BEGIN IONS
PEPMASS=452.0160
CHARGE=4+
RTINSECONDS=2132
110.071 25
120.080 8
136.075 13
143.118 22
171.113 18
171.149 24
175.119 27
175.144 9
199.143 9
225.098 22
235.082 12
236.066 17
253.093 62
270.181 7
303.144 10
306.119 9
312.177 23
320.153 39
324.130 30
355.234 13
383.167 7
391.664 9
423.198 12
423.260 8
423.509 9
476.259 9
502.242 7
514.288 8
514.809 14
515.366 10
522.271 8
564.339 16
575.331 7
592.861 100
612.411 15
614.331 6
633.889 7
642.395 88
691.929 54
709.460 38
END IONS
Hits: {"DHAVVVGVYRPPPK(me2)SK(me2)": "40%", "other": "60%"}
Fragment assignments:
175.14 → y1
612.41 → y5
709.46 → y6
355.23 → y6++
592.86 → y10++
642.40 → y11++
691.93 → y12++
423.26 → y15++++
253.09 → b2
324.13 → b3
423.20 → b4
522.27 → b5
235.08 → b2-H2O
306.12 → b3-H2O
225.10 → a2
143.12 → int(AV-CO)
171.11 → int(AV)
171.15 → int(VV-CO)
199.14 → int(VV)
270.18 → int(AVV)
476.26 → int(GVYR)
110.07 → Imm-H
136.08 → Imm-Y
423.51 → y15++++ isotope

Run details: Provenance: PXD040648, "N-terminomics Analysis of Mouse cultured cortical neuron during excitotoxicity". Source species: Mus musculus. Sample details: strain: C57BL/6; material: primary cortical neurons (embryonic, 7 days in vitro); medium: neurobasal medium with B27; extract: N-terminal peptide enrichment (TAILS); fraction: fraction 2. The peptides result from digestion with trypsin. The mass spectrometer used was LTQ Orbitrap, with HCD as the fragmentation method.